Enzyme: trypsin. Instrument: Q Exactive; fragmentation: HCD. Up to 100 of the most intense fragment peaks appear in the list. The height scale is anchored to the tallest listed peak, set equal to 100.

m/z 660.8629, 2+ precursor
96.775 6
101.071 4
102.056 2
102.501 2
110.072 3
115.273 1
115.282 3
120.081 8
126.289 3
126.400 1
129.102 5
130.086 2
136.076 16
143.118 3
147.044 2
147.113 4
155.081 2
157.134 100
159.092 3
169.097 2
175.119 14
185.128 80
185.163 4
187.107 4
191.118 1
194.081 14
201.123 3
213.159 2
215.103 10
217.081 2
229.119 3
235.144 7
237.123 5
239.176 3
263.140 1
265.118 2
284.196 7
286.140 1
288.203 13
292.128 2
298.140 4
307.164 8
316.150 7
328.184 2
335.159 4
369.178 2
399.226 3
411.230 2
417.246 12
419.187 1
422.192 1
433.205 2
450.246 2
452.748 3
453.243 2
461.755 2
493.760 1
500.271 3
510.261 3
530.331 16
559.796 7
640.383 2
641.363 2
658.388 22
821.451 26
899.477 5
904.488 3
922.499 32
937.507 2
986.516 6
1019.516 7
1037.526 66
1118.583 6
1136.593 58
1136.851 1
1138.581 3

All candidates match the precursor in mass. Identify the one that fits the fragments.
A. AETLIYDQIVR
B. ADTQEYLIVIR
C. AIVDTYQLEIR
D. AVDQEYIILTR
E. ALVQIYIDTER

C: AIVDTYQLEIR.

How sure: 99%
Fragment ions:
ion	m/z
a(2)	157.134
b(2)	185.128
y(8)	1037.526
y(9)	1136.593
y(7)	922.499
y(6)	821.451
y(5)	658.388
imm(Y)	136.076
y(4)	530.331
y(1)	175.119
y(2)	288.203
y(3)	417.246
int. VD	215.103
b(3)	284.196
y(9)-H2O(2+)	559.796
int. VDT	316.150
y(8)-H2O	1019.516
y(9)-H2O	1118.583
int. TY-CO	237.123
int. VD-CO	187.107
int. VDT-H2O	298.140
int. IV-CO	185.163
imm(Q)	101.071
b(4)	399.226
b(5)	500.271
y(8)-H2O(2+)	510.261
y(7)-H2O(2+)	452.748
y(5)-NH3	641.363
int. DT	217.081
int. IV	213.159
int. YQ	292.128
imm(E)	102.056
int. TY	265.118
y(5)-H2O	640.383
y(6)(2+)	411.230
y(7)-NH3(2+)	453.243
y(7)(2+)	461.755
int. IVD	328.184